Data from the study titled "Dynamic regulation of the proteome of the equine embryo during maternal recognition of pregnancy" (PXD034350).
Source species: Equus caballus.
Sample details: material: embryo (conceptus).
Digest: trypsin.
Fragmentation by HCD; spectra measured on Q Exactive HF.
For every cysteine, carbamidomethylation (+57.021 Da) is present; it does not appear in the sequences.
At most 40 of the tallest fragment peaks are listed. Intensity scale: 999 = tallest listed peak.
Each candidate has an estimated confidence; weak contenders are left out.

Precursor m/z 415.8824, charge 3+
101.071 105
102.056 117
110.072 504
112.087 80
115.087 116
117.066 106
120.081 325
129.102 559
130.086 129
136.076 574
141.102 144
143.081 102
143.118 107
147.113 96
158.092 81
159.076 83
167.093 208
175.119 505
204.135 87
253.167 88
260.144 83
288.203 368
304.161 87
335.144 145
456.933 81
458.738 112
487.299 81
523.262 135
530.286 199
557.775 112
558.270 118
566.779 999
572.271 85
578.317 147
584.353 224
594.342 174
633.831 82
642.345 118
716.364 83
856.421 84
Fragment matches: 175.119 (y1), 530.286 (y4), 458.738 (y7(2+)), 523.262 (y8(2+)), 566.779 (y9(2+)), 716.364 (b6), 158.092 (y1-NH3), 557.775 (y9-H2O(2+)), 558.270 (y9-NH3(2+)), 102.056 (E immonium), 110.072 (H immonium), 112.087 (R-NH3 immonium), 120.081 (F immonium)
Matches:
- LSERTEFAHR, near certain, 99%
Modifications: none
Elemental formula: C53H84N18O17
Calculated monoisotopic mass: 1244.6262 Da
Precursor mass error: -0.7 ppm
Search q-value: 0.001
Protein match: Leucine-rich PPR motif-containing protein, mitochondrial (LRPPRC, F6YN63)
Protein positions: 140-149
Taxon: Equus caballus
Neutral mass: 1244.625 Da